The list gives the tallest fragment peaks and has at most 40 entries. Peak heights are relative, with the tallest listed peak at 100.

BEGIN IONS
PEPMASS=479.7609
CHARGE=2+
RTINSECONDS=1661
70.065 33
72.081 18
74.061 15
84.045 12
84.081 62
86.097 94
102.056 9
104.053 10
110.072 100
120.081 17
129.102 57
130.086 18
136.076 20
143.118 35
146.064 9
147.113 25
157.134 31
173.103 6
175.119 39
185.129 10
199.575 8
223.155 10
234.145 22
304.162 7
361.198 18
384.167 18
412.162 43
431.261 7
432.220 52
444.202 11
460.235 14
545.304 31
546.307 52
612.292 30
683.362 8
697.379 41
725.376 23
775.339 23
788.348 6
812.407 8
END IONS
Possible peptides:
* [Acetyl]-MNRPAISK - 98%
PTMs: acetylation on the N-terminus | Calculated mass: 957.5066 Da | Intensity explained: 42% | Organism: Schistosoma mansoni | Measured neutral mass: 957.507 Da
Peak assignments:
m/z 70.065: P immonium
m/z 84.081: K-NH3 immonium
m/z 86.097: L/I immonium
m/z 104.053: M immonium
m/z 129.102: y1-H2O
m/z 130.086: y1-NH3
m/z 146.064: a1
m/z 147.113: y1
m/z 234.145: y2
m/z 444.202: b3
m/z 612.292: b5
m/z 697.379: a6
m/z 725.376: b6
m/z 812.407: b7

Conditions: The origin of the sample is Schistosoma mansoni. The sample: material: esophageal fragment; time: adult, 45 days after mouse infection. Enzymatic digestion was performed using trypsin.